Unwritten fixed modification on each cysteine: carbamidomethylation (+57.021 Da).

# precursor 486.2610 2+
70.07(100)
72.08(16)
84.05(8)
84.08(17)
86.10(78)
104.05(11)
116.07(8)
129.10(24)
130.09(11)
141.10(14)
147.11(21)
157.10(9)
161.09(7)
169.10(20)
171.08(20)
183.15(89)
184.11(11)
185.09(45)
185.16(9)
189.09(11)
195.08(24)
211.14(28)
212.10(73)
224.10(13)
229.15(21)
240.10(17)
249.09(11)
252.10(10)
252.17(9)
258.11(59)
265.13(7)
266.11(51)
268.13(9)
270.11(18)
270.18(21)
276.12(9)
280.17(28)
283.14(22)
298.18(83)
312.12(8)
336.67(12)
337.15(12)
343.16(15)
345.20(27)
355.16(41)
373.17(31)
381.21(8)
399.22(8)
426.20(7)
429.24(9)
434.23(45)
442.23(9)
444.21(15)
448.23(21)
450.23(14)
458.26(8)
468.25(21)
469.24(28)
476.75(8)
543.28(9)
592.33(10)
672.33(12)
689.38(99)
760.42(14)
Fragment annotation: 147.11 = y1 +K | 592.33 = y6 | 689.38 = y7 +P | 345.20 = y7²⁺ | 760.42 = y8 +A | 429.24 = y9²⁺ +P | 212.10 = b2 +NP | 283.14 = b3 +A | 129.10 = y1-H2O | 130.09 = y1-NH3 | 229.15 = y2-NH3 | 195.08 = b2-NH3 | 265.13 = b3-H2O | 266.11 = b3-NH3 | 184.11 = a2 | 258.11 = internal-STS-H2O | 276.12 = internal-STS | 373.17 = internal-PSTS | 444.21 = internal-PSTSA | 543.28 = internal-PSTSAV | 70.07 = imm. P | 72.08 = imm. V | 84.08 = imm. K-NH3
Leading candidate: NPAPSTSAVK (near certain)
Calculated monoisotopic mass: 970.5084 Da; Precursor mass error: -0.9 ppm; Explained intensity: 44%; Residues the ladder does not order: S5-V9

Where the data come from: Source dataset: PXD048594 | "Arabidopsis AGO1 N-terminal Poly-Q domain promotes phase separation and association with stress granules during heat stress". The sample material stems from Arabidopsis thaliana. enzyme=trypsin. The mass spectrometer used for acquisition was Q Exactive Plus.